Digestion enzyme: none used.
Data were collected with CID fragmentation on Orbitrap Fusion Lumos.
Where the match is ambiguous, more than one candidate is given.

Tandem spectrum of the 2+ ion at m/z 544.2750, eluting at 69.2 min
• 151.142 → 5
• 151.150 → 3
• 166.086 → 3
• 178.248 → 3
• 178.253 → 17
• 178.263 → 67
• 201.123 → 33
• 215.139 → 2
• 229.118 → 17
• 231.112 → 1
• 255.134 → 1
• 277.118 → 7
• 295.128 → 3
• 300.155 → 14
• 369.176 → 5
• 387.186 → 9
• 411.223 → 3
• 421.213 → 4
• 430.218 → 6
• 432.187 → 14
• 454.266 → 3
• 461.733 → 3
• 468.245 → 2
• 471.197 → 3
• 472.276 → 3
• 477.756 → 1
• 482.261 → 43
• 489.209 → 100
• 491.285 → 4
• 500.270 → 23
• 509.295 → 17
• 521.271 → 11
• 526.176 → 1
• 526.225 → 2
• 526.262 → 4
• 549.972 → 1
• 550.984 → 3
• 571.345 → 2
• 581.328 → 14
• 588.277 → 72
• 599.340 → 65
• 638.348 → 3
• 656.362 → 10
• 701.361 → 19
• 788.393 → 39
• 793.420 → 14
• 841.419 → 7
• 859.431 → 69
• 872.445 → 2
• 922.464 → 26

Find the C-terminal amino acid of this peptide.
Phenylalanine, i.e. F.

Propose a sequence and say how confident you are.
{"DIASLVGHEF": "99%"}

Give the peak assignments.
- 166.086: y1
- 201.123: a2
- 229.118: b2
- 277.118: y2-H2O
- 295.128: y2
- 300.155: b3
- 369.176: b4-H2O
- 387.186: b4
- 421.213: y8-H2O^2
- 430.218: y8^2
- 432.187: y3
- 461.733: b9^2
- 471.197: y4-H2O
- 472.276: a5
- 477.756: y9-H2O^2
- 482.261: b5-H2O
- 489.209: y4
- 500.270: b5
- 571.345: a6
- 581.328: b6-H2O
- 588.277: y5
- 599.340: b6
- 638.348: b7-H2O
- 656.362: b7
- 701.361: y6
- 788.393: y7
- 793.420: b8
- 841.419: y8-H2O
- 859.431: y8
- 922.464: b9